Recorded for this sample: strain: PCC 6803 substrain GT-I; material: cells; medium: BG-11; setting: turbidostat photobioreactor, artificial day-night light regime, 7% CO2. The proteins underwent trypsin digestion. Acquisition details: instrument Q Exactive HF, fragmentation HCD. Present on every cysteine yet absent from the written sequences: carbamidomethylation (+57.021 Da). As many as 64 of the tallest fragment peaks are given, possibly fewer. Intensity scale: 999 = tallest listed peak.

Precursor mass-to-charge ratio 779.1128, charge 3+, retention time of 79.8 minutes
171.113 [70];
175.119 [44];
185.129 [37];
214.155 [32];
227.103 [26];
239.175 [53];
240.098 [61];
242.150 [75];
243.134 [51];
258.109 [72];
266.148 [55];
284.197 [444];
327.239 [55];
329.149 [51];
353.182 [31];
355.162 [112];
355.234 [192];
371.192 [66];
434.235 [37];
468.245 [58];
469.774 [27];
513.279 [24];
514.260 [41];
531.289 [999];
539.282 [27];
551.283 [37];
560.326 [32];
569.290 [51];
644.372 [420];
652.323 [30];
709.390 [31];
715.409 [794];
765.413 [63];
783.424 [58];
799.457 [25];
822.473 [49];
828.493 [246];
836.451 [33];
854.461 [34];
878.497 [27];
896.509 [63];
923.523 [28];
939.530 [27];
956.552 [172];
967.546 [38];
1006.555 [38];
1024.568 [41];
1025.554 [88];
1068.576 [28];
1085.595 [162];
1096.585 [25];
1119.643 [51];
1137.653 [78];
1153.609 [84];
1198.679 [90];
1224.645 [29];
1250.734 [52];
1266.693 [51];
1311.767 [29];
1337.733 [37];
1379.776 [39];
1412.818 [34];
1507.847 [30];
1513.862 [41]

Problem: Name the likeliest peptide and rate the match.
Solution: {"GLIAPEQLTTLLEQLALPSTAR": "99%"}

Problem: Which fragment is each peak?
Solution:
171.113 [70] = b(2);
175.119 [44] = y(1);
185.129 [37] = internal IA;
214.155 [32] = internal QL-28;
227.103 [26] = internal PE;
239.175 [53] = n/a;
240.098 [61] = internal EQ-18;
242.150 [75] = internal QL;
243.134 [51] = internal LE;
258.109 [72] = internal EQ;
266.148 [55] = y(5)^2+;
284.197 [444] = b(3);
327.239 [55] = a(4);
329.149 [51] = n/a;
353.182 [31] = internal EQL-18;
355.162 [112] = internal PEQ;
355.234 [192] = b(4);
371.192 [66] = internal EQL;
434.235 [37] = y(4);
468.245 [58] = internal PEQL;
469.774 [27] = y(9)-18^2+;
513.279 [24] = y(5)-18;
514.260 [41] = y(5)-17;
531.289 [999] = y(5);
539.282 [27] = n/a;
551.283 [37] = n/a;
560.326 [32] = n/a;
569.290 [51] = internal PEQLT;
644.372 [420] = y(6);
652.323 [30] = n/a;
709.390 [31] = b(7);
715.409 [794] = y(7);
765.413 [63] = n/a;
783.424 [58] = n/a;
799.457 [25] = n/a;
822.473 [49] = b(8);
828.493 [246] = y(8);
836.451 [33] = n/a;
854.461 [34] = n/a;
878.497 [27] = n/a;
896.509 [63] = n/a;
923.523 [28] = b(9);
939.530 [27] = y(9)-17;
956.552 [172] = y(9);
967.546 [38] = n/a;
1006.555 [38] = b(10)-18;
1024.568 [41] = b(10);
1025.554 [88] = n/a;
1068.576 [28] = y(10)-17;
1085.595 [162] = y(10);
1096.585 [25] = n/a;
1119.643 [51] = b(11)-18;
1137.653 [78] = b(11);
1153.609 [84] = n/a;
1198.679 [90] = y(11);
1224.645 [29] = n/a;
1250.734 [52] = b(12);
1266.693 [51] = n/a;
1311.767 [29] = y(12);
1337.733 [37] = n/a;
1379.776 [39] = b(13);
1412.818 [34] = y(13);
1507.847 [30] = b(14);
1513.862 [41] = y(14)

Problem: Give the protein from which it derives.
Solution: Ribosomal RNA small subunit methyltransferase A (rsmA, P72666), residues 240 to 261.

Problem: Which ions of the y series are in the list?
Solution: y1, y4, y5, y6, y7, y8, y9, y10, y11, y12, y13 and y14.

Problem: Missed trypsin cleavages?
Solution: None present.